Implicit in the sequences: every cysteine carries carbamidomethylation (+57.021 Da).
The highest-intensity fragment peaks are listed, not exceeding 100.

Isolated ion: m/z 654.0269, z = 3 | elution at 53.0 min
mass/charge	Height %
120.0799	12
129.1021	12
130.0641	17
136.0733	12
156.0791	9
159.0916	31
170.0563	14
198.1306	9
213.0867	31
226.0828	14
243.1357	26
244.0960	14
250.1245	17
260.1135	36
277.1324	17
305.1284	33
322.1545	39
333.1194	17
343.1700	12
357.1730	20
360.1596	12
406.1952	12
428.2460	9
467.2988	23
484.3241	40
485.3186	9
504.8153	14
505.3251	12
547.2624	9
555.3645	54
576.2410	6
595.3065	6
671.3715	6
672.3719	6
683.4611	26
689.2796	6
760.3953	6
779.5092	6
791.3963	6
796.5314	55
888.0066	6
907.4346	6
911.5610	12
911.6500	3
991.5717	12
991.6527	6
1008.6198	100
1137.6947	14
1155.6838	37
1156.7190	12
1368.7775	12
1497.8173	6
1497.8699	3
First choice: WYLENVFPDLKAPLVR
Est. probability: 99%
Formula: C95H142N22O23; Calculated mass: 1959.0618 Da; Cleavages seen: 9 of 15; From protein: Polypeptide N-acetylgalactosaminyltransferase (GALNT5, G1SWQ5); Position in protein: 795-810; Taxon: Oryctolagus cuniculus; Observed mass: 1959.059 Da
Annotation: 120.0799 (imm. F) | 136.0733 (imm. Y) | 159.0916 (imm. W) | 213.0867 (int(PD)) | 243.1357 (int(LE)) | 322.1545 (a2) | 357.1730 (int(LEN)) | 406.1952 (int(YLE)) | 428.2460 (int(DLKA)) | 467.2988 (y4-NH3) | 484.3241 (y4) | 504.8153 (y9++) | 555.3645 (y5) | 683.4611 (y6) | 689.2796 (b5-NH3) | 779.5092 (y7-NH3) | 796.5314 (y7) | 911.5610 (y8) | 1008.6198 (y9) | 1137.6947 (y10-H2O) | 1155.6838 (y10) | 1368.7775 (y12) | 1497.8173 (y13)

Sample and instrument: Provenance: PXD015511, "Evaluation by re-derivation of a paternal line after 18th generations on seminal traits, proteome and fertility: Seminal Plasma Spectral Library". Species of origin: Oryctolagus cuniculus. Sample details: strain: paternal line R; material: seminal plasma; extract: 1D SDS-PAGE gel slices, in-gel trypsin digest. Proteolysis: trypsin. The measurements were made on TripleTOF 5600.